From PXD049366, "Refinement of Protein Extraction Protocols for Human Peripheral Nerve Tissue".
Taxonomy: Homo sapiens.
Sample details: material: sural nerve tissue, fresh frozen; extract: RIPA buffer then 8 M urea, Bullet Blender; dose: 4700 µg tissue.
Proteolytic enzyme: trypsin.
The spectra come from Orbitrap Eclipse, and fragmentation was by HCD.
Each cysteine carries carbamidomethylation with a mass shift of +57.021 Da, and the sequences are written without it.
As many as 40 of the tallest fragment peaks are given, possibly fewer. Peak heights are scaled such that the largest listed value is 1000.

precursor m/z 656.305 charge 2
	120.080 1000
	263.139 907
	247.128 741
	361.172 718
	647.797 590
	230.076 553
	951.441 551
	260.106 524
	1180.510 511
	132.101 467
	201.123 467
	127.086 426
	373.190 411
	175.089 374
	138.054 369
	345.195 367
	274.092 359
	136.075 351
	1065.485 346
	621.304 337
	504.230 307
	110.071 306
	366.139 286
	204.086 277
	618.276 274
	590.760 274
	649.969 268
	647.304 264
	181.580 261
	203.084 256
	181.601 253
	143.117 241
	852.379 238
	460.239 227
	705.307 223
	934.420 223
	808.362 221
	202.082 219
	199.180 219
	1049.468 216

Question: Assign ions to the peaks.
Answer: 132.10 -> y1, 247.13 -> y2, 361.17 -> y3, 460.24 -> y4, 203.08 -> b2, 260.11 -> b3, 373.19 -> b4, 504.23 -> b5, 618.28 -> b6, 705.31 -> b7, 852.38 -> b8, 951.44 -> b9, 1065.49 -> b10, 1180.51 -> b11, 934.42 -> b9-NH3, 175.09 -> a2, 345.20 -> a4, 647.30 -> p-H2O²⁺, 647.80 -> p-NH3²⁺, 202.08 -> internal NS, 230.08 -> internal ND, 120.08 -> immonium F

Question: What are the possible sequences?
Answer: AMGIMNSFVNDI - confident, 99%

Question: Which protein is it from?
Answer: Histone H2B type 3-B (H2BC26, Q8N257), residues 59 to 70 (other genes whose proteins hold it: 13).